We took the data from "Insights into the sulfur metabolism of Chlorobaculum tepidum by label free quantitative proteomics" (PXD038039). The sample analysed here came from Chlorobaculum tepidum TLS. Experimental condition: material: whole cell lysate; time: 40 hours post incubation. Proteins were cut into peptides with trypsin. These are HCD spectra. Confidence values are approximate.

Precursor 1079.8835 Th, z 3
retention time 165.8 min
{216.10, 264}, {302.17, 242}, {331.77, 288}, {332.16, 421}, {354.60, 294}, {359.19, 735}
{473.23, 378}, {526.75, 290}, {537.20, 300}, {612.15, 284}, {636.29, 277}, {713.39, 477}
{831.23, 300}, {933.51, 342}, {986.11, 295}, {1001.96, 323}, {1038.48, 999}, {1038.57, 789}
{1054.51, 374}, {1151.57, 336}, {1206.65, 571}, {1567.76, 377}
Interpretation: HATIVNTTLSPAYTSIIDTSLPAYAYNPDK
Match confidence: 90%
Error: +1.4 ppm
Matched intensity: 64%
Cleavages seen: 8 of 29
Protein match: Peptide ABC transporter, periplasmic peptide-binding protein, putative (CT1420, Q8KCJ8)
Location: 363-392
Taxon: Chlorobaculum tepidum
Order not shown by the fragments: H1-S10, P11-A12, Y13-I16, I17-S20, P22-A25, P28-K30
Labelled peaks: internal NT = 216.10; internal TLS = 302.17; internal PAY = 332.16; y3 = 359.19; y4 = 473.23; y5 = 636.29; b9-H2O = 933.51; y9 = 1038.48; b10 = 1038.57; y10 = 1151.57; b12 = 1206.65; y14 = 1567.76